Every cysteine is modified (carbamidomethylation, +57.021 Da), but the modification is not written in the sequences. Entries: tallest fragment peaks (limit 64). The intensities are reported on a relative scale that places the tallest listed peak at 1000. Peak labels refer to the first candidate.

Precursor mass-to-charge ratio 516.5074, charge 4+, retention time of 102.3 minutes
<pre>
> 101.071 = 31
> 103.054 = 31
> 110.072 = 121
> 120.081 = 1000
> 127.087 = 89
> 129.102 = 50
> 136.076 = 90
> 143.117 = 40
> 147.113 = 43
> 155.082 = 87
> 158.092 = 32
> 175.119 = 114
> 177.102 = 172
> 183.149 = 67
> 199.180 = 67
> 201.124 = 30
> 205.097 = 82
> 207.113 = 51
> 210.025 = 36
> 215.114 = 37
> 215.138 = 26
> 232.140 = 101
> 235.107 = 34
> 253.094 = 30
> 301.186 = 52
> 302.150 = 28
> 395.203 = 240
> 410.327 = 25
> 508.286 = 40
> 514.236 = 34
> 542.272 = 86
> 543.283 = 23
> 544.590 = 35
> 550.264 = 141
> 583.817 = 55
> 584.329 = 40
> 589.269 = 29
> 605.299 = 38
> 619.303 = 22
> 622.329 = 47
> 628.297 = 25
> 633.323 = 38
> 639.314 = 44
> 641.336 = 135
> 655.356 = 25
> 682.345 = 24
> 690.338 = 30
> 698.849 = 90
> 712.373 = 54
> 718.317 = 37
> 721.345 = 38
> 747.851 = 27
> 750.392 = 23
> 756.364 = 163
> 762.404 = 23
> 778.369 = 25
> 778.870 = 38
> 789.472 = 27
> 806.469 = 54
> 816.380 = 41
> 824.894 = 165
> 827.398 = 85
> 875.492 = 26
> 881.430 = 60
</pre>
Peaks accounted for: y1 (175.119); y2 (232.140); y3 (395.203); y4 (508.286); y5 (622.329); y6 (750.392); y9++ (583.817); y10++ (641.336); y11++ (698.849); y12++ (756.364); y13++ (824.894); y13+++ (550.264); y14++ (881.430); y16+++ (639.314); b2 (205.097); b3 (302.150); b12++ (721.345); b13++ (778.369); y1-NH3 (158.092); y2-NH3 (215.114); y5-NH3 (605.299); y11-NH3++ (690.338); y12-NH3++ (747.851); y13-NH3++ (816.380); a2 (177.102); int(GP-CO) (127.087); int(GP) (155.082); int(HD) (253.094); imm. Q (101.071); imm. H (110.072); imm. F (120.081); imm. Y (136.076); b13++ isotope (778.870)
Rank 1: FGPLHDDDRIFQNLYGR - 0.99
Modifications: none
Elemental formula: C93H135N27O27
Error: -0.8 ppm
Matched intensity: 74%
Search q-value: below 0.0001
Observed mass: 2062.000 Da
Order taken from the database: R9-F11

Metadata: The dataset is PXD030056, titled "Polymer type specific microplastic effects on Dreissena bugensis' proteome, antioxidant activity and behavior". Origin (species): Dreissena rostriformis bugensis. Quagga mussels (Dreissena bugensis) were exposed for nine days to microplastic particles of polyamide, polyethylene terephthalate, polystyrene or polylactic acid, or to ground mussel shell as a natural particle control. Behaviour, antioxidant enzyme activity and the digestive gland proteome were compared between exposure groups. The protease here was trypsin. Recorded on Q Exactive HF-X.